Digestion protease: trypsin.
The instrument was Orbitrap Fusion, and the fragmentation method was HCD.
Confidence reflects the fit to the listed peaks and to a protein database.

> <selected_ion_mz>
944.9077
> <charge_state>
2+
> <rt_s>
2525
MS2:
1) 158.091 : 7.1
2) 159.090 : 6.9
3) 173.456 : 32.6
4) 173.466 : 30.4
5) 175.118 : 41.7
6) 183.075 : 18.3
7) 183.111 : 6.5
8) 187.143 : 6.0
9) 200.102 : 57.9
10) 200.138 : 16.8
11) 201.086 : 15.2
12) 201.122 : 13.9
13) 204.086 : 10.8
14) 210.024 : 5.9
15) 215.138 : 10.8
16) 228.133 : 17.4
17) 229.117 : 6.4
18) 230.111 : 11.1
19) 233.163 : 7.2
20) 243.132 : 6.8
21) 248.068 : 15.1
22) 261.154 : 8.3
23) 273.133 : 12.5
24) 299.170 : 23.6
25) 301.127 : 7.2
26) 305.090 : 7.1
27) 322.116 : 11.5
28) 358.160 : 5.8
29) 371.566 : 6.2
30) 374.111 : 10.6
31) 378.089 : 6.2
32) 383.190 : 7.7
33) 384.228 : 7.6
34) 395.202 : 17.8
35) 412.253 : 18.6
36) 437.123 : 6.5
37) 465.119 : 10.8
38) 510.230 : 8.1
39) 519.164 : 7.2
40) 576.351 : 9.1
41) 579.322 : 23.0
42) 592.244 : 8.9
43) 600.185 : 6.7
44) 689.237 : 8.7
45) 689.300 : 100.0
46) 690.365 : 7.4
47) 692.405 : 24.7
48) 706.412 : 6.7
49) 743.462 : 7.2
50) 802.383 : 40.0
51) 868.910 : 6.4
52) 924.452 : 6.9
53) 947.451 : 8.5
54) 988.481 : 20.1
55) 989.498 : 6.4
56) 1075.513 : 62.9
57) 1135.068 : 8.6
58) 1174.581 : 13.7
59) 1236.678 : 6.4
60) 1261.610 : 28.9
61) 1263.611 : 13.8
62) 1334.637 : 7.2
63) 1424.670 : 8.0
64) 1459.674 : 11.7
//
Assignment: SC[Carbamidomethyl]GC[Carbamidomethyl]YSVSSVLPGC[Carbamidomethyl]AER (prob. 99%)
Precursor mass error: +5.0 ppm
Cleavages seen: 11 of 16
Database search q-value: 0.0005
Neutral mass: 1887.801 Da
Order not fixed by the main ion series: S1-C2, S9-V10, G13-E16
Annotation: y1-NH3 158.091; y1 175.118; b2 248.068; b3 305.090; int. C[Carbamidomethyl]GC[Carbamidomethyl] 378.089; a4 437.123; b4 465.119; y5 592.244; y6 689.300; y7 802.383; y9 988.481; y10 1075.513; y11 1174.581; y12 1261.610; y13 1424.670